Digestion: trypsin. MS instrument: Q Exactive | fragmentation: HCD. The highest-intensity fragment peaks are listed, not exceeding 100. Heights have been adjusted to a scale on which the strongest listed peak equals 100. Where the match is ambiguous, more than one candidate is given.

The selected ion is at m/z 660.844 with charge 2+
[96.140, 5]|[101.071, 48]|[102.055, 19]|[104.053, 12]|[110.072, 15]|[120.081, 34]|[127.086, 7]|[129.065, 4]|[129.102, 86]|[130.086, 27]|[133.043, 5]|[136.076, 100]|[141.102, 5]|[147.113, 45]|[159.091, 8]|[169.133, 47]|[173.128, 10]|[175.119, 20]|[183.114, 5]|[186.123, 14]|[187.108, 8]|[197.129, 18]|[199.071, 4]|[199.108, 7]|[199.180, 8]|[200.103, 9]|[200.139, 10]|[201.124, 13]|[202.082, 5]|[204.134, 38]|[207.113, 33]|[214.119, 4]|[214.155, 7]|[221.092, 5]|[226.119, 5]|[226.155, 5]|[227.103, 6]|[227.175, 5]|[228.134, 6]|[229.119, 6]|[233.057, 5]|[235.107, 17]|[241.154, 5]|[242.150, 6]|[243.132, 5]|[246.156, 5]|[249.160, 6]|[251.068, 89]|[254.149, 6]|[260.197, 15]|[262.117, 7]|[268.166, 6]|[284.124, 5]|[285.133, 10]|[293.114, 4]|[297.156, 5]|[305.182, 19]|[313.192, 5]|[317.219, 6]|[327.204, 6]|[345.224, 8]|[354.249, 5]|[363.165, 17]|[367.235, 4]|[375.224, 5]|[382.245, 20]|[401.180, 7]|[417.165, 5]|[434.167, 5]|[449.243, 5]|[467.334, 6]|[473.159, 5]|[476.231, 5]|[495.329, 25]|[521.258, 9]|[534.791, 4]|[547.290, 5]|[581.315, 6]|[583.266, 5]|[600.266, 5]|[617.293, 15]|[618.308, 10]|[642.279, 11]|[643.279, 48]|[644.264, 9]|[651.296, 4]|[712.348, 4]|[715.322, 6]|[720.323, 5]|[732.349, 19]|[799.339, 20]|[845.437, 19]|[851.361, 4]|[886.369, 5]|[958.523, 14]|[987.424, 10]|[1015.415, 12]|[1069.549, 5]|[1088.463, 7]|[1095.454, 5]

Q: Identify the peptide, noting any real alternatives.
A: YAQLLNNEDLK
Estimated confidence: confident
Competing matches: none close

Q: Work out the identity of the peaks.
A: {"immonium Q": 101.071, "immonium E": 102.055, "y1-H2O": 129.102, "y1-NH3": 130.086, "immonium Y": 136.076, "y1": 147.113, "a2": 207.113, "b2": 235.107, "y2": 260.197, "b3": 363.165, "y3": 375.224, "NNED internal": 473.159, "y9-H2O(2+)": 534.791, "y5": 618.308, "y6-NH3": 715.322, "y6": 732.349, "y7": 845.437, "y8": 958.523, "y9-NH3": 1069.549}

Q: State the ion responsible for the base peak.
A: The peak at m/z 136.076 is the ion immonium Y, which here means the immonium ion of tyrosine.